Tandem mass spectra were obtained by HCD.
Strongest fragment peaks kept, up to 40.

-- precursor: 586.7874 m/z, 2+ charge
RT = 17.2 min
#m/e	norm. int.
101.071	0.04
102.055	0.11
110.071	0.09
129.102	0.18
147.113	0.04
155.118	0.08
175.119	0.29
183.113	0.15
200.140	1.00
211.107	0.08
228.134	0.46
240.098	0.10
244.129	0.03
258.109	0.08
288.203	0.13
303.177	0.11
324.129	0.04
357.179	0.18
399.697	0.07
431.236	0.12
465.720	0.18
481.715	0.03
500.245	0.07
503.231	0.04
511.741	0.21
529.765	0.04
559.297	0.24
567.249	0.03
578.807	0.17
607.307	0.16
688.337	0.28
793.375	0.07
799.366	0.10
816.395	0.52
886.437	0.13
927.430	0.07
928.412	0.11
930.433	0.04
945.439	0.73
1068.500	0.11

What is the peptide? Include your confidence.
NLEQEQQQR
Certainty: probable, 90%

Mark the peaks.
immonium Q 101.07, immonium E 102.06, y1 175.12, a2 200.14, b2-17 211.11, b2 228.13, internal EQ-18 240.10, internal EQ 258.11, y2 303.18, b3 357.18, y6-18^2 399.70, y3 431.24, y8^2 529.77, y4 559.30, y5 688.34, y6-17 799.37, y6 816.40, y7-18 927.43, y7-17 928.41, y7 945.44

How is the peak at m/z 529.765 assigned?
The ion observed at m/z 529.765 is y8^2. It represents the last 8 residues (LEQEQQQR), charge 2+.